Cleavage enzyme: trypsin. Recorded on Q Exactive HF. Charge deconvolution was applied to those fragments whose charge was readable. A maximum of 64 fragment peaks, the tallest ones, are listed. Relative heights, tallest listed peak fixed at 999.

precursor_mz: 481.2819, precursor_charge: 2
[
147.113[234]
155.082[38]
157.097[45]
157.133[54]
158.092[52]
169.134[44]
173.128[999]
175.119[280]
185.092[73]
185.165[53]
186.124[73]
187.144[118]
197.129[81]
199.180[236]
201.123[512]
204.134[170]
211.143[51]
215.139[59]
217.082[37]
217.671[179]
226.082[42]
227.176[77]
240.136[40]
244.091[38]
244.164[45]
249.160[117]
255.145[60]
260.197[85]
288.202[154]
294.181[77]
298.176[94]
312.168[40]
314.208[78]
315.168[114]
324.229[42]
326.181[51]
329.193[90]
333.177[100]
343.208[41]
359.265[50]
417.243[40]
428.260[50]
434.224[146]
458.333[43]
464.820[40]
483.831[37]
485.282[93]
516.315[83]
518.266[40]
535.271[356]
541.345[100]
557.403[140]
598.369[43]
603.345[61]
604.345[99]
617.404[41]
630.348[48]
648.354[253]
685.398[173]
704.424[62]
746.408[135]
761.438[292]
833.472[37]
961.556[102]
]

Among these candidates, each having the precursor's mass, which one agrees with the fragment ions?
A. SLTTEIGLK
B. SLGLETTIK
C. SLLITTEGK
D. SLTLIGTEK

Result: C, SLLITTEGK.

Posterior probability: 99%
What each peak is:
173.128: a2
201.123: b2
535.271: y5
761.438: y7
648.354: y6
199.180: internal-LL-CO
147.113: y1
204.134: y2
434.224: y4
187.144: internal-IT-CO
315.168: y3-H2O
961.556: precursor
333.177: y3
197.129: internal-IT-H2O
314.208: b3
227.176: internal-LL
186.124: y2-H2O
215.139: internal-IT
630.348: y6-H2O